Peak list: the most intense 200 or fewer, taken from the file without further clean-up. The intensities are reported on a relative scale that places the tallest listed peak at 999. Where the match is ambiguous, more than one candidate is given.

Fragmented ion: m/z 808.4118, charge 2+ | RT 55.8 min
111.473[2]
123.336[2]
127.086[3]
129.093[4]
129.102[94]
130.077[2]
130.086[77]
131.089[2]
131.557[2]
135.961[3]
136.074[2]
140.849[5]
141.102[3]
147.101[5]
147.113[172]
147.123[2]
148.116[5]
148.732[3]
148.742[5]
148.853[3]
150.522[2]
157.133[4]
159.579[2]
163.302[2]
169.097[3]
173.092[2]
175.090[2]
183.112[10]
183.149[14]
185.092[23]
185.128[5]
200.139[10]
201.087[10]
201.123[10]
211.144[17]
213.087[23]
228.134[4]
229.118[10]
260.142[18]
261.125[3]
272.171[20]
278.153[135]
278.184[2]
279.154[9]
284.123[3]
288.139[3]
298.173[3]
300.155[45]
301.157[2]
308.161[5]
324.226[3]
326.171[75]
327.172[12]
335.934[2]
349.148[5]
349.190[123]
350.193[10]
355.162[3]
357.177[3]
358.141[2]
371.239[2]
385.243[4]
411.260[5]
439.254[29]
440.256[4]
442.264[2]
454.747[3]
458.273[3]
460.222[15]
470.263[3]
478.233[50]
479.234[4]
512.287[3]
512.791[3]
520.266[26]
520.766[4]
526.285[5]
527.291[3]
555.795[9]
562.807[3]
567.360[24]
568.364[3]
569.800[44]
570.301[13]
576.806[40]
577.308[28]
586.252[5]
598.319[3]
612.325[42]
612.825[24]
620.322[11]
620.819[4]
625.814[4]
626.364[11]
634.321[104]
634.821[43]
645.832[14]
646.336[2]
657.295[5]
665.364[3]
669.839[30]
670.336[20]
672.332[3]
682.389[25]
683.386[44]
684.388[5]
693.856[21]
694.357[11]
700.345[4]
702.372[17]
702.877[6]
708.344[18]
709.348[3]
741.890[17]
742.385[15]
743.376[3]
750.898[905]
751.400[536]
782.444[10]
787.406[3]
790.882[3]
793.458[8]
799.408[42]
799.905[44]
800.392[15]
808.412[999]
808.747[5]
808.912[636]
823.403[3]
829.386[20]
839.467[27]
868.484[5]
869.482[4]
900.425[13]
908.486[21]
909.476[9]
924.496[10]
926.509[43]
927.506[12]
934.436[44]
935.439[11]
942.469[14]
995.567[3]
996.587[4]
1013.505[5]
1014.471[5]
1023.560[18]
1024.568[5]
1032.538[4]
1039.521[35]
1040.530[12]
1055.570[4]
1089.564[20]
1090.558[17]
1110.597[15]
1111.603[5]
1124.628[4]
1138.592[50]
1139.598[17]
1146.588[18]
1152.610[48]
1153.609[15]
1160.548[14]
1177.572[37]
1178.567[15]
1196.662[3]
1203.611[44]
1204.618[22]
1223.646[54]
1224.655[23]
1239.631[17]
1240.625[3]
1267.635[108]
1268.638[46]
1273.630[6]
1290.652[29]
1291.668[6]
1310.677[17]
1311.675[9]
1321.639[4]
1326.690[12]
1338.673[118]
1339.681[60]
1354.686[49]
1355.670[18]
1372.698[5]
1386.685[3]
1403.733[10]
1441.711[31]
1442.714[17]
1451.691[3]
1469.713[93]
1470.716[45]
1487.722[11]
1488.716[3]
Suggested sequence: DPLLSRPEMVEAMK [99%]
Modifications: none; Calculated monoisotopic mass: 1614.8109 Da; Share of listed intensity explained: 84%; Bond coverage: 12 of 13; From protein: Extracellular solute-binding protein, family 5 (Pden_1248, A1B1F9); Taxon: Paracoccus denitrificans
Fragment assignments:
* 129.102 = y1-H2O
* 130.086 = y1-NH3
* 131.089 = y1-NH3 13C
* 147.113 = y1
* 148.116 = y1 13C
* 173.092 = int EA-CO
* 183.112 = int LS-H2O
* 183.149 = int PL-CO
* 185.092 = a2
* 201.087 = int EA
* 201.123 = int LS
* 211.144 = int PL
* 213.087 = b2
* 229.118 = int VE
* 260.142 = y2-H2O
* 261.125 = y2-NH3
* 278.153 = y2
* 279.154 = y2 13C
* 298.173 = a3
* 300.155 = int VEA
* 301.157 = int VEA 13C
* 308.161 = b3-H2O
* 324.226 = int PLL
* 326.171 = b3
* 327.172 = b3 13C
* 349.190 = y3
* 350.193 = y3 13C
* 358.141 = int PEM
* 411.260 = a4
* 439.254 = b4
* 440.256 = b4 13C
* 454.747 = b8^2
* 460.222 = y4-H2O
* 478.233 = y4
* 479.234 = y4 13C
* 520.266 = b9^2
* 520.766 = b9^2 13C
* 526.285 = b5
* 527.291 = b5 13C
* 567.360 = int PLLSR
* 568.364 = int PLLSR 13C
* 569.800 = b10^2
* 570.301 = b10^2 13C
* 586.252 = int PEMVE
* 625.814 = b11-NH3^2
* 634.321 = b11^2
* 634.821 = b11^2 13C
* 645.832 = y11^2
* 646.336 = y11^2 13C
* 657.295 = int PEMVEA
* 665.364 = b6-NH3
* 669.839 = b12^2
* 670.336 = b12^2 13C
* 682.389 = b6
* 693.856 = y12-NH3^2
* 694.357 = y12-NH3^2 13C
* 702.372 = y12^2
* 702.877 = y12^2 13C
* 708.344 = y6
* 709.348 = y6 13C
* 741.890 = y13-H2O^2
* 742.385 = y13-H2O^2 13C
* 750.898 = y13^2
* 751.400 = y13^2 13C
* 799.408 = precursor-H2O^2
* 799.905 = precursor-H2O^2 13C
* 808.412 = precursor^2
* 808.912 = precursor^2 13C
* 908.486 = b8
* 934.436 = y8
* 935.439 = y8 13C
* 1039.521 = b9
* 1040.530 = b9 13C
* 1110.597 = a10
* 1111.603 = a10 13C
* 1138.592 = b10
* 1139.598 = b10 13C
* 1160.548 = y10-NH3
* 1177.572 = y10
* 1178.567 = y10 13C
* 1267.635 = b11
* 1268.638 = b11 13C
* 1273.630 = y11-NH3
* 1290.652 = y11
* 1310.677 = a12
* 1311.675 = a12 13C
* 1321.639 = b12-NH3
* 1338.673 = b12
* 1339.681 = b12 13C
* 1403.733 = y12
* 1441.711 = a13
* 1442.714 = a13 13C
* 1451.691 = b13-H2O
* 1469.713 = b13
* 1470.716 = b13 13C

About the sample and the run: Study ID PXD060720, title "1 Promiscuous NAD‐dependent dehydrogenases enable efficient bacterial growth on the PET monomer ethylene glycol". Sample source (organism): Paracoccus denitrificans SD1. Recorded for this sample: material: cells. Enzyme: trypsin. The mass spectrometer used was Orbitrap Exploris 480, with HCD as the fragmentation method.